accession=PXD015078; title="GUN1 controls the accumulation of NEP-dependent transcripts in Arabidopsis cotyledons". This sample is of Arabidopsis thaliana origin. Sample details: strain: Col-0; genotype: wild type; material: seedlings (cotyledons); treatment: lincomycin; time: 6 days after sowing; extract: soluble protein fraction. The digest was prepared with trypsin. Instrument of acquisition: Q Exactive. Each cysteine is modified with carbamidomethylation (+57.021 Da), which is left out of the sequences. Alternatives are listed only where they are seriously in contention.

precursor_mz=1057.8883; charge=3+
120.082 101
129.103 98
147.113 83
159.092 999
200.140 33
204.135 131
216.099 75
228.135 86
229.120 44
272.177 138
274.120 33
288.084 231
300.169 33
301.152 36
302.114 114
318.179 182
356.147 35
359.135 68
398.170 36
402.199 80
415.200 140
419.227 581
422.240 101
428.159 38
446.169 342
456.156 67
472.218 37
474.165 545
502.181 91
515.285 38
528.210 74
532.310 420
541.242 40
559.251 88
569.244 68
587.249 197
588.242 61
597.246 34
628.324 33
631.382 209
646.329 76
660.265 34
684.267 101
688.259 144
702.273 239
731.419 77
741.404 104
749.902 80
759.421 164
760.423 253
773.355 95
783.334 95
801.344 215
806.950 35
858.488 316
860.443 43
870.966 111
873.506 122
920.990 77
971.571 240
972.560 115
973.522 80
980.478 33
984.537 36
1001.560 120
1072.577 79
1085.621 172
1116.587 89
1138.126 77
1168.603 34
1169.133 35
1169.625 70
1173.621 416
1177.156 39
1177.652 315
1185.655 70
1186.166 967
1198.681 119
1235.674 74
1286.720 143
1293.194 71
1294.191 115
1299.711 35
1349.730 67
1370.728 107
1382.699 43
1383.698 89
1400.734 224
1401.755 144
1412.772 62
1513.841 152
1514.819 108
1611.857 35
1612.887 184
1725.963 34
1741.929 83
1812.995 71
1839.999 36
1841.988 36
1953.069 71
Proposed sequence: DGDWIDVPPLNHSIVINLGDQLEVITNGK
Certainty: 99%
Modified residues: none; Chemical formula: C141H223N37O46; Calculated monoisotopic mass: 3170.6248 Da; Precursor error: +5.8 ppm; Intensity explained: 71%; Bonds covered: 22 of 28
What each peak is:
147.113 → y1+ +K
204.135 → y2+ +G
318.179 → y3+ +N
419.227 → y4+ +T
532.310 → y5+ +I
631.382 → y6+ +V
760.423 → y7+ +E
873.506 → y8+ +L
1001.560 → y9+ +Q
1116.587 → y10+ +D
1173.621 → y11+ +G
1286.720 → y12+ +L
1400.734 → y13+ +N
1513.841 → y14+ +I
1612.887 → y15+ +V
806.950 → y15++
1725.963 → y16+ +I
1812.995 → y17+ +S
1186.166 → y22++
1235.674 → y23++ +V
1293.194 → y24++ +D
1349.730 → y25++ +I
288.084 → b3+ +DGD
474.165 → b4+ +W
587.249 → b5+ +I
702.273 → b6+ +D
801.344 → b7+ +V
129.103 → y1-H2O+
300.169 → y3-H2O+
301.152 → y3-NH3+
402.199 → y4-NH3+
515.285 → y5-NH3+
984.537 → y9-NH3+
1383.698 → y13-NH3+
1177.156 → y22-H2O++
1177.652 → y22-NH3++
456.156 → b4-H2O+
569.244 → b5-H2O+
684.267 → b6-H2O+
783.334 → b7-H2O+
446.169 → a4+
559.251 → a5+
200.140 → int. LN-CO
216.099 → int. TN
228.135 → int. LN
229.120 → int. ID
274.120 → int. DW-CO
302.114 → int. DW
359.135 → int. GDW
415.200 → int. DWI
422.240 → int. PPLN
472.218 → int. GDWI
646.329 → int. PPLNHS
159.092 → Imm-W